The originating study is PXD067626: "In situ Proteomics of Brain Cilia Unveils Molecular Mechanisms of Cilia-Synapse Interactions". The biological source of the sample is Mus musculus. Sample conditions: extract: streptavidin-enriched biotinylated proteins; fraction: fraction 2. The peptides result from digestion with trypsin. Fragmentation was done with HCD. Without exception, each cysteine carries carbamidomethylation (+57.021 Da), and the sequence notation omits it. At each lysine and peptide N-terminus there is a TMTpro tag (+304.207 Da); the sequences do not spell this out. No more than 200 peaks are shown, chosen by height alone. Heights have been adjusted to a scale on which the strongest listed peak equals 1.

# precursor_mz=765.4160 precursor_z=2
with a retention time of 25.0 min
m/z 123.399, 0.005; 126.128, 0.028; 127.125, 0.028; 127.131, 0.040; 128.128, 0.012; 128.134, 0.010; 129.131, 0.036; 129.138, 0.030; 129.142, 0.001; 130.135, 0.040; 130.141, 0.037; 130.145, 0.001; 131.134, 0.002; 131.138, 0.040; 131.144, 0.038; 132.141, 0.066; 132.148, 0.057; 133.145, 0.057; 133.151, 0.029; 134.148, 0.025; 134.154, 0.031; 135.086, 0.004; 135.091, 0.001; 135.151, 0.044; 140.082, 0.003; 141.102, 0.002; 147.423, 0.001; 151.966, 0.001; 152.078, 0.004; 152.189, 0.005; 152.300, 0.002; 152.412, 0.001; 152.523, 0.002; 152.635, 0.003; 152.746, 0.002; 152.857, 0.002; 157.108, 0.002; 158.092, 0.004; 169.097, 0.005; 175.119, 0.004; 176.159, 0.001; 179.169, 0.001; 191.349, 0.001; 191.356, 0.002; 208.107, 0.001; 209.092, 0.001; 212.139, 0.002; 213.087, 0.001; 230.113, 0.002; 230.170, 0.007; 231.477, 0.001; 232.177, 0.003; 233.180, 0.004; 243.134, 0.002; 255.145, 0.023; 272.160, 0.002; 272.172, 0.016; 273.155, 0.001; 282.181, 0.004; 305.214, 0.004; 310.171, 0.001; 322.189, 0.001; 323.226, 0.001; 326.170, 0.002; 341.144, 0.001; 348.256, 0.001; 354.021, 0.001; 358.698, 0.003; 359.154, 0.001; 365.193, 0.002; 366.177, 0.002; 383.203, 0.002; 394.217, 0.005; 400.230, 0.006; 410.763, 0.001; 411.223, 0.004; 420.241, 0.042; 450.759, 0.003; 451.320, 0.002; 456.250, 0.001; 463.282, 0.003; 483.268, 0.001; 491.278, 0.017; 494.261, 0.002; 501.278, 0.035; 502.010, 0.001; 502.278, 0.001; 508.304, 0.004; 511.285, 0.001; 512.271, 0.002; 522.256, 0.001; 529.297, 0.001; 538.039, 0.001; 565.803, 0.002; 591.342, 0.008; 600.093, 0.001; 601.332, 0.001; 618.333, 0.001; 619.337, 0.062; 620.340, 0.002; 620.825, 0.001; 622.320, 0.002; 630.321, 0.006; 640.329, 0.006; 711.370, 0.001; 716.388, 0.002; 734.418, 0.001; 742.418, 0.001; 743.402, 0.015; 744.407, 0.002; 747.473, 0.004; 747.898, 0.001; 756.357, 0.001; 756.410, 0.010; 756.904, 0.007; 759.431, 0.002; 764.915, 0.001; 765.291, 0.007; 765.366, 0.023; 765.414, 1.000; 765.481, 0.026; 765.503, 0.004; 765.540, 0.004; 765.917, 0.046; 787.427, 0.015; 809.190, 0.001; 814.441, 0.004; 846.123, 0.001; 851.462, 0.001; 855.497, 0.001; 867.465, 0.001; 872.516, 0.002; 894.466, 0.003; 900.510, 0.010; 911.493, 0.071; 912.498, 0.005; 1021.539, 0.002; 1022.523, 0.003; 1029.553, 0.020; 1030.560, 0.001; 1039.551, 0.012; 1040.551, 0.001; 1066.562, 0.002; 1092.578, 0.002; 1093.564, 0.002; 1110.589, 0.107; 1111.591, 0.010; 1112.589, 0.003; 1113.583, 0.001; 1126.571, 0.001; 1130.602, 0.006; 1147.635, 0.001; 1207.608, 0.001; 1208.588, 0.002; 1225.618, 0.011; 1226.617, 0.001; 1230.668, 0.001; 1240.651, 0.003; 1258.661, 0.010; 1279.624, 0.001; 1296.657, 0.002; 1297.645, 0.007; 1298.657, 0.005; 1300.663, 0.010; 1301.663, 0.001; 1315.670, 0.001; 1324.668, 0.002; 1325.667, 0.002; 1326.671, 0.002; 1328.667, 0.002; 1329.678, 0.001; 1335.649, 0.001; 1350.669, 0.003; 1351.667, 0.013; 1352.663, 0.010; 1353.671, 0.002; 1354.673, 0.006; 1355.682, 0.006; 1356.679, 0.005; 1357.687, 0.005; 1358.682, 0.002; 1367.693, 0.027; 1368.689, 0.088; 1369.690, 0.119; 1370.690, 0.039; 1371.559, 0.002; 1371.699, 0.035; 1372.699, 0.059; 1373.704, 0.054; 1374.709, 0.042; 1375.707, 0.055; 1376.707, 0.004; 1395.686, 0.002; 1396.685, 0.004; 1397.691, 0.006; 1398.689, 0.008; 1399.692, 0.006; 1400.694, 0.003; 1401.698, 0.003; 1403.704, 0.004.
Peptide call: DAQPALETQPR [confident, 99%]
PTMs: only the fixed ones
Formula: C59[13C]7H109N17[15N]2O22
Error: +0.3 ppm
Cleavages seen: 10 of 10
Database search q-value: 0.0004
Observed mass: 1528.817 Da
Ions assigned:
126.128 → tag reporter
127.125 → tag reporter
127.131 → tag reporter
128.128 → tag reporter
128.134 → tag reporter
129.131 → tag reporter
129.138 → tag reporter
129.142 → tag reporter
130.135 → tag reporter
130.141 → tag reporter
130.145 → tag reporter
131.134 → tag reporter
131.138 → tag reporter
131.144 → tag reporter
132.141 → tag reporter
132.148 → tag reporter
133.145 → tag reporter
133.151 → tag reporter
134.148 → tag reporter
134.154 → tag reporter
135.151 → tag reporter
141.102 → internal-PA-CO
157.108 → y1-H2O+
158.092 → y1-NH3+
169.097 → internal-PA
175.119 → y1+
230.113 → internal-TQ
243.134 → internal-LE
255.145 → y2-NH3+
272.172 → y2+
282.181 → internal-PAL
305.214 → tag ion
341.144 → internal-ETQ-H2O
359.154 → internal-ETQ
383.203 → y3-NH3+
400.230 → y3+
411.223 → internal-PALE
420.241 → b1+
456.250 → y8++
463.282 → a2+
483.268 → y4-H2O+
491.278 → b2+
501.278 → y4+
502.278 → y4+ iso1
512.271 → internal-PALET
591.342 → a3+
601.332 → b3-H2O+
619.337 → b3+
620.340 → b3+ iso1
630.321 → y5+
640.329 → internal-PALETQ
716.388 → b4+
743.402 → y6+
744.407 → y6+ iso1
756.410 → parent-H2O++
759.431 → a5+
765.414 → parent++
787.427 → b5+
814.441 → y7+
872.516 → a6+
894.466 → y8-NH3+
900.510 → b6+
911.493 → y8+
912.498 → y8+ iso1
1021.539 → y9-H2O+
1022.523 → y9-NH3+
1029.553 → b7+
1030.560 → b7+ iso1
1039.551 → y9+
1040.551 → y9+ iso1
1092.578 → y10-H2O+
1093.564 → y10-NH3+
1110.589 → y10+
1111.591 → y10+ iso1
1112.589 → y10+ iso2
1130.602 → b8+
1230.668 → a9+
1240.651 → b9-H2O+
1258.661 → b9+